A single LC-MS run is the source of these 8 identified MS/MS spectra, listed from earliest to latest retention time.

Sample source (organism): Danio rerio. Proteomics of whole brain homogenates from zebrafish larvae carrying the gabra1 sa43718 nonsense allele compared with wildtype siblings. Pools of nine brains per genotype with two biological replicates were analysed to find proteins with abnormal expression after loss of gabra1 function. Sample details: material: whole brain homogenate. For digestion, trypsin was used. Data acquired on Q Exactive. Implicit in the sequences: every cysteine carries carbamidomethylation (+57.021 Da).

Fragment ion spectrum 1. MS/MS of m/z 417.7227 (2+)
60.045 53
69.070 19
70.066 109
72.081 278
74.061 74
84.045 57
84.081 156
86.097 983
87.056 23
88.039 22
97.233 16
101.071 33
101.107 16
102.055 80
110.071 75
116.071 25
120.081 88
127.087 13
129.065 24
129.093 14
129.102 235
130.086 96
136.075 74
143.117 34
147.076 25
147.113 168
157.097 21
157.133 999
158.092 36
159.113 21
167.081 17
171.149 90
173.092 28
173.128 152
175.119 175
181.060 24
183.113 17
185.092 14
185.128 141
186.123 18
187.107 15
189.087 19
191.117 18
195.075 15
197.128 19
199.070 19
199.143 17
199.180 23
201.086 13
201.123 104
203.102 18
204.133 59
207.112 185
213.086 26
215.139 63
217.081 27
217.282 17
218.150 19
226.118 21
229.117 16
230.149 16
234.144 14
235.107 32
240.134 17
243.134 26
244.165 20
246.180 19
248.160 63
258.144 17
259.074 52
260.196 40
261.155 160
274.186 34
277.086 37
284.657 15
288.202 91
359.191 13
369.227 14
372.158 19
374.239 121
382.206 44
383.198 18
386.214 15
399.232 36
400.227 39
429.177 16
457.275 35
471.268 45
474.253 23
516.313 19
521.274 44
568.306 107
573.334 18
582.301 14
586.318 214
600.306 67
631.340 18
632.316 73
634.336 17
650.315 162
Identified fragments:
mz,ion
84.045,Imm-E-H2O
84.081,Imm-K-NH3
86.097,Imm-L/I
101.107,Imm-K
102.055,Imm-E
129.102,y1-H2O
130.086,y1-NH3
147.113,y1
157.133,a2
185.128,b2
186.123,y2-H2O
187.107,y2-NH3
204.133,y2
215.139,IE-CO internal
243.134,IE internal
259.074,EM[Oxidation]-H2O internal
261.155,y3
277.086,EM[Oxidation] internal
374.239,y4
382.206,y7++
457.275,y5-CH4SO
521.274,y5
586.318,y6-CH4SO
650.315,y6
Proposed peptide: AIEM[Oxidation]LGGK - near certain, 99%
PTMs: oxidation on M4
From protein: Fumarate hydratase, mitochondrial (fh, Q7SX99)
Location: 160-167
Species: Danio rerio
Order not shown by the fragments: none

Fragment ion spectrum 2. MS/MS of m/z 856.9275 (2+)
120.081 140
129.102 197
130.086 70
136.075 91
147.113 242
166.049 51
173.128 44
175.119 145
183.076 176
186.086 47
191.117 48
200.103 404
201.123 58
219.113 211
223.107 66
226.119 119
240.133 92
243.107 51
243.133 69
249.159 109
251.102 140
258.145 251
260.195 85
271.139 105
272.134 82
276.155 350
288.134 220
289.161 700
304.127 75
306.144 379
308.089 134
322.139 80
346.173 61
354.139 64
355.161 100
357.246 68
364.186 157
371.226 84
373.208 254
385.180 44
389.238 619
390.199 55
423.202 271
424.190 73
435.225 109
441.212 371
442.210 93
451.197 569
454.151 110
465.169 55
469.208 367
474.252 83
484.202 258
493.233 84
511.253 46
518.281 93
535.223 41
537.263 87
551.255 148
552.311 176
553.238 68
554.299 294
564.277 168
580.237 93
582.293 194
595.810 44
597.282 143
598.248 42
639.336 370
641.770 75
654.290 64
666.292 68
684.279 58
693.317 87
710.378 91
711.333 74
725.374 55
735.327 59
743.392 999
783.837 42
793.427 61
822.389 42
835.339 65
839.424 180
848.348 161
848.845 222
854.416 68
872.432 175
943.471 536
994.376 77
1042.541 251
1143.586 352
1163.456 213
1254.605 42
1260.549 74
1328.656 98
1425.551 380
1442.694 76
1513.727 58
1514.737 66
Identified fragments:
mz,ion
129.102,y1-H2O
130.086,y1-NH3
147.113,y1
183.076,b2-NH3
200.103,b2
243.107,ANG internal
260.195,y2
271.139,b3
355.161,EPQ internal
371.226,y3-H2O
385.180,b4
389.238,y3
424.190,b5-H2O
484.202,EPQE internal
518.281,y4
553.238,b6-NH3
597.282,PQEEI internal
725.374,y6-H2O
743.392,y6
854.416,y7-H2O
872.432,y7
943.471,y8
1042.541,y9
1143.586,y10
1328.656,y12
Proposed peptide: AQANGQTVAEPQEEIK - near certain, 99%
PTMs: none
From protein: Metadherin a (mtdha, A0A2R8QJH1)
Location: 121-136
Species: Danio rerio
Order not shown by the fragments: A1-Q2, G5-Q6, P11-Q12

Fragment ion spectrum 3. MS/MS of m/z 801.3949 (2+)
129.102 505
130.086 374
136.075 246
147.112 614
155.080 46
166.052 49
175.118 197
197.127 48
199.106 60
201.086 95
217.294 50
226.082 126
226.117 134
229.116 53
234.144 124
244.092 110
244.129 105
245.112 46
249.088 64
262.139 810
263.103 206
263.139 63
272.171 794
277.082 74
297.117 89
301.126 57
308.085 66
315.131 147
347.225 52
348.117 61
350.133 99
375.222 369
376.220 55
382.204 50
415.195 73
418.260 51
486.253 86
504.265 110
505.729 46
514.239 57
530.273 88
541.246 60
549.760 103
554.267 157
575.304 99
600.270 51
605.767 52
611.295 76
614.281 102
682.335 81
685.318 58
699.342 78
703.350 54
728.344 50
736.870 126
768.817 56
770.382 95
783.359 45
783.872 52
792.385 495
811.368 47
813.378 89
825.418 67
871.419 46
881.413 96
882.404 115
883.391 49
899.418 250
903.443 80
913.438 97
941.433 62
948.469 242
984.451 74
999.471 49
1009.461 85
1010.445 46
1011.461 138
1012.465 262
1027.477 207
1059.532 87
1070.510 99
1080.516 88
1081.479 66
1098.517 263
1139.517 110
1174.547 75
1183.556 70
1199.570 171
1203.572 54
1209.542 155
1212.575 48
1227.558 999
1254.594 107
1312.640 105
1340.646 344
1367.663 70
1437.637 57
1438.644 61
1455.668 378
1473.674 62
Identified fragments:
mz,ion
129.102,y1-H2O
130.086,y1-NH3
147.112,y1
201.086,AE internal
226.082,b2-H2O
229.116,ID internal
244.092,b2
244.129,y2-H2O
245.112,y2-NH3
262.139,y2
297.117,b3-H2O
315.131,b3
375.222,y3
486.253,y4-H2O
504.265,y4
505.729,b9-NH3++
514.239,b9++
530.273,y9++
541.246,b10-NH3++
549.760,b10++
575.304,y5
605.767,b11-NH3++
614.281,b11++
699.342,b6
703.350,y6
728.344,b13++
736.870,y13++
770.382,b7
792.385,p-H2O++
871.419,a8
881.413,b8-H2O
882.404,b8-NH3
899.418,b8
903.443,y8
1009.461,b9-H2O
1010.445,b9-NH3
1027.477,b9
1059.532,y9
1080.516,b10-H2O
1081.479,b10-NH3
1098.517,b10
1209.542,b11-H2O
1227.558,b11
1312.640,a12
1340.646,b12
1437.637,b13-H2O
1438.644,b13-NH3
1455.668,b13
Proposed peptide: ENAIDRAEQAEIDK - near certain, 99%
PTMs: none
From protein: Tropomyosin 2 (beta) (tpm2, A0A0R4IM99)
Location: 16-29
Species: Danio rerio
Order not shown by the fragments: I4-D5
Probable co-eluting peptide: DAYLQEAEAHANNR/2 at m/z 801.37, with y1 175.118, b3 350.133, y5 611.295, y6 682.335, y9 1011.461, y10 1139.517

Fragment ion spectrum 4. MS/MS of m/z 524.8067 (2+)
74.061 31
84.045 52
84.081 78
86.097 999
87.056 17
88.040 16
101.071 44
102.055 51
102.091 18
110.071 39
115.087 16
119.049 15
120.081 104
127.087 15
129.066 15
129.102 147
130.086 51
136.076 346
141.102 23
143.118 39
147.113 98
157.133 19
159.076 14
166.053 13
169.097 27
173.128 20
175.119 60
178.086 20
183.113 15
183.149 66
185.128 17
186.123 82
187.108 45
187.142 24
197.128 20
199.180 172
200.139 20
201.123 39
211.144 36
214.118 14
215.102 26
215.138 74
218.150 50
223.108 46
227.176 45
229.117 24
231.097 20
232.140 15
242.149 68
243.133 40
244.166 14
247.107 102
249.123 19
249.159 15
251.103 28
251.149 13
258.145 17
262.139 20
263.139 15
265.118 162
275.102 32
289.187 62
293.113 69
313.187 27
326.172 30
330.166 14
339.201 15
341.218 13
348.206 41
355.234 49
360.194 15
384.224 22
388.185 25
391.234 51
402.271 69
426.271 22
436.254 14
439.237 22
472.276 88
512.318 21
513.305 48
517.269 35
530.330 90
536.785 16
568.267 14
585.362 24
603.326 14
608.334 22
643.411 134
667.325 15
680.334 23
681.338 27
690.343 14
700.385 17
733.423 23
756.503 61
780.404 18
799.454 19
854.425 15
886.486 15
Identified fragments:
mz,ion
84.045,Imm-E-H2O
84.081,Imm-K-NH3
86.097,Imm-L/I
101.071,Imm-Q
102.055,a1
129.102,y1-H2O
130.086,y1-NH3
136.076,Imm-Y
147.113,y1
157.133,LA-CO internal
185.128,LA internal
199.180,II-CO internal
200.139,y2-H2O
201.123,y2-NH3
218.150,y2
227.176,II internal
242.149,IQ internal
265.118,a2
275.102,b2-H2O
289.187,y3
293.113,b2
313.187,QLA internal
355.234,IIQ internal
384.224,QLAA internal
388.185,b3-H2O
402.271,y4
426.271,IQLA internal
513.305,y5-NH3
530.330,y5
643.411,y6
756.503,y7
Proposed peptide: EYIIQLAAK - near certain, 99%
PTMs: none
From protein: Ciliary neurotrophic factor receptor (cntfr, A4JYQ0)
Location: 274-282
Species: Danio rerio
Order not shown by the fragments: E1-Y2
Probable co-eluting peptide: YSVDIPLDK/2 at m/z 525.28, with b2 251.103, y2 262.139, y4 472.276, y5 585.362, y6 700.385, y7 799.454, y8 886.486

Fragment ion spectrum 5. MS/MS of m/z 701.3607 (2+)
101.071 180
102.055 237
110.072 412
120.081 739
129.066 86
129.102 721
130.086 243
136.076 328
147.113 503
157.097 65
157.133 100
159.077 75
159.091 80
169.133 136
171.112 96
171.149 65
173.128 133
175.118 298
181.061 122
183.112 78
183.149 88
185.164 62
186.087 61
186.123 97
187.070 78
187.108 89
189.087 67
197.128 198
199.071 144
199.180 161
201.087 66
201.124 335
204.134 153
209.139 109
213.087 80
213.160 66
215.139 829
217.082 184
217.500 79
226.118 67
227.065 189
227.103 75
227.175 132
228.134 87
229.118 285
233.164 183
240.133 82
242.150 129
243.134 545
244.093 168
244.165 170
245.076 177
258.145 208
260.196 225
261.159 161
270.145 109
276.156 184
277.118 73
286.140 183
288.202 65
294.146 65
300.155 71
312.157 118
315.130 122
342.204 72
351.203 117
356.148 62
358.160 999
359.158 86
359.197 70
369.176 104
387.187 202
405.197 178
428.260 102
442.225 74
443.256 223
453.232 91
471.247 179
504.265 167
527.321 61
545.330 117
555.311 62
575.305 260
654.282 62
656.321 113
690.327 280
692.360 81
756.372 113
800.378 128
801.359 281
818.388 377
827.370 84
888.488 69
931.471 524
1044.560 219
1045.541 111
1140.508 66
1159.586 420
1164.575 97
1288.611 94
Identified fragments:
mz,ion
101.071,Imm-Q
102.055,Imm-E
129.102,y1-H2O
130.086,y1-NH3
147.113,y1
215.139,a2
243.134,b2
258.145,y2-H2O
276.156,y2
286.140,DAV internal
300.155,AVE internal
315.130,QDA internal
342.204,DLL internal
358.160,b3
387.187,y3-H2O
405.197,y3
453.232,b4-H2O
471.247,b4
504.265,y4
575.305,y5
690.327,y6
692.360,p-H2O++
800.378,y7-H2O
801.359,y7-NH3
818.388,y7
931.471,y8
1044.560,y9
1159.586,y10
1288.611,y11
Proposed peptide: LEDLLQDAVEEK - near certain, 99%
PTMs: none
From protein: Plectin (pleca, A0A8M9P1W1)
Location: 962-973
Species: Danio rerio
Order not shown by the fragments: none

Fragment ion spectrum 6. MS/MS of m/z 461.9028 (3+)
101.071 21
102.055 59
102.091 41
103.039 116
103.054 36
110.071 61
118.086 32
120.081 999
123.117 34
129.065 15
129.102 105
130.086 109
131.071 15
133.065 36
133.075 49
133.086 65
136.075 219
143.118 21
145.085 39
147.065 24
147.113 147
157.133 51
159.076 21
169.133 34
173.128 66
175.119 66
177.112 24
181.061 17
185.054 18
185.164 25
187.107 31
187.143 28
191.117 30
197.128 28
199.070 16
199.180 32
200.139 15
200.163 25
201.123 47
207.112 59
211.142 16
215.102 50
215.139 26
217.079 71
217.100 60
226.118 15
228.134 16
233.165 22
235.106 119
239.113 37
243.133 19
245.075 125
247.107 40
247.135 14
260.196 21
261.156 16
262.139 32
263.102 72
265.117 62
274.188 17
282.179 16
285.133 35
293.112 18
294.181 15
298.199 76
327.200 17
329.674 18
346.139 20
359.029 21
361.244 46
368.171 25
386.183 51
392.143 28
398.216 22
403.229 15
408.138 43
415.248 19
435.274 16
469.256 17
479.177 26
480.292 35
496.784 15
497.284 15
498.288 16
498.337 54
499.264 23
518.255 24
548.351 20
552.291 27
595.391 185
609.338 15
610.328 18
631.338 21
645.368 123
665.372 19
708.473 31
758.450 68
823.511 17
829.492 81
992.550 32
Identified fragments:
mz,ion
102.055,Imm-E
110.071,Imm-H
120.081,Imm-F
129.102,y1-H2O
130.086,y1-NH3
136.075,Imm-Y
147.113,y1
187.143,TI-CO internal
197.128,TI-H2O internal
215.139,TI internal
235.106,a2
239.113,HT internal
245.075,DE internal
260.196,y2
263.102,b2
265.117,EY-CO internal
285.133,FH internal
293.112,EY internal
361.244,y3
368.171,FHT-H2O internal
386.183,FHT internal
392.143,b3
398.216,IFH internal
408.138,DEY internal
415.248,y7++
469.256,AIFH internal
479.177,DEYA internal
480.292,y4-H2O
496.784,y8++
497.284,y8++ M+1
499.264,IFHT internal
552.291,y9-H2O++
645.368,y5
758.450,y6
829.492,y7
992.550,y8
Proposed peptide: FDEYAIFHTIK - near certain, 99%
PTMs: none
From protein: Lipocalin-type prostaglandin D synthase-like protein (ptgdsb.1, Q8QGV5)
Location: 120-130
Species: Danio rerio
Order not shown by the fragments: F1-D2, F7-H8

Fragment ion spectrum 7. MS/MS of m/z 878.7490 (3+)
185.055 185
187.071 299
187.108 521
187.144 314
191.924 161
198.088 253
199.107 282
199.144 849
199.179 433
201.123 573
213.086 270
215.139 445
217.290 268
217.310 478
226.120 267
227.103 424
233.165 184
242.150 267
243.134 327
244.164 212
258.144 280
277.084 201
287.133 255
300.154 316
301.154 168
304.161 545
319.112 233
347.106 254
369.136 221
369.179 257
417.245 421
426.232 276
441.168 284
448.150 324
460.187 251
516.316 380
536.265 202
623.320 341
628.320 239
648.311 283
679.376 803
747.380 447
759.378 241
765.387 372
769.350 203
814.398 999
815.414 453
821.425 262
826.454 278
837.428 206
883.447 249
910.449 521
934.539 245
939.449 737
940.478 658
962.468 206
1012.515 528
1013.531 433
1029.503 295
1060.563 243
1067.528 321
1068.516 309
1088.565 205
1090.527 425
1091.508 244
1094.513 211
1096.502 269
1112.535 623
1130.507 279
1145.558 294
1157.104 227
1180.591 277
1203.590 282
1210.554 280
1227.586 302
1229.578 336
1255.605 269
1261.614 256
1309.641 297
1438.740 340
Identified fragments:
mz,ion
199.144,b2
287.133,y2-NH3
304.161,y2
417.245,y3
516.316,y4
679.376,y5
826.454,y6
934.539,b9
940.478,y7
1094.513,y9-H2O
1112.535,y9
1210.554,y10-NH3
Proposed peptide: VVVSGEHIIDQDDDGDNFYVIER - very likely, 90%
PTMs: none
From protein: cAMP-dependent protein kinase type II-beta regulatory subunit (prkar2b, A0A8M6Z4G7)
Location: 159-181
Species: Danio rerio
Order not shown by the fragments: V3-I9, D10-D14, G15-D16, E22-R23

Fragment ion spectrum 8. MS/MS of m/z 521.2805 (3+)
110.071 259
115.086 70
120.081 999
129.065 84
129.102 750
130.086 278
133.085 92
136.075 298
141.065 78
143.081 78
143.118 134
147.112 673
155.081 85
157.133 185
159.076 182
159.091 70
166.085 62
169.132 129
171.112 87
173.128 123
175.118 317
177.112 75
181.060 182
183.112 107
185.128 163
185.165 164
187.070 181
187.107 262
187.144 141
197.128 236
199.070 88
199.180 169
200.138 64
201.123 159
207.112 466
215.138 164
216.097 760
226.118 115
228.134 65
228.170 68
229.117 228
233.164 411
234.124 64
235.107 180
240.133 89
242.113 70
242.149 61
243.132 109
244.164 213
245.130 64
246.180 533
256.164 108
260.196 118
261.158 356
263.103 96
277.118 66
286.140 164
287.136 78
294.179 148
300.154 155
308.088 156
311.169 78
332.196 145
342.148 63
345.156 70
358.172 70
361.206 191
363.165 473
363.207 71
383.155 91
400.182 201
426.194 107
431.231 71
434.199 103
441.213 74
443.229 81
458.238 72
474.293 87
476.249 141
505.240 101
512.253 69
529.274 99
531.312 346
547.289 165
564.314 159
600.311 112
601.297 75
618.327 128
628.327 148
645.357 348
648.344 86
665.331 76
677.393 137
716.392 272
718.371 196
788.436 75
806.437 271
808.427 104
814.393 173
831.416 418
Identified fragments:
mz,ion
120.081,Imm-F
129.102,y1-H2O
130.086,y1-NH3
147.112,y1
199.070,b2-NH3
216.097,b2
228.170,y2-H2O
246.180,y2
256.164,IAA internal
286.140,GLD internal
300.154,ALD internal
332.196,FIA internal
345.156,b3-H2O
361.206,y3
363.165,b3
400.182,NGLD internal
458.238,b4-H2O
474.293,y4
476.249,b4
529.274,b5-H2O
531.312,y5
547.289,b5
600.311,b6-H2O
601.297,b6-NH3
618.327,b6
628.327,y6-NH3
645.357,y6
716.392,y7
814.393,y8-NH3
831.416,y8
Proposed peptide: SQFIAALDANGLDVK - near certain, 99%
PTMs: none
From protein: Apolipoprotein Bb, tandem duplicate 1 isoform X1 (apobb.1, A0A8M2B7H0)
Location: 1556-1570
Species: Danio rerio
Order not shown by the fragments: S1-Q2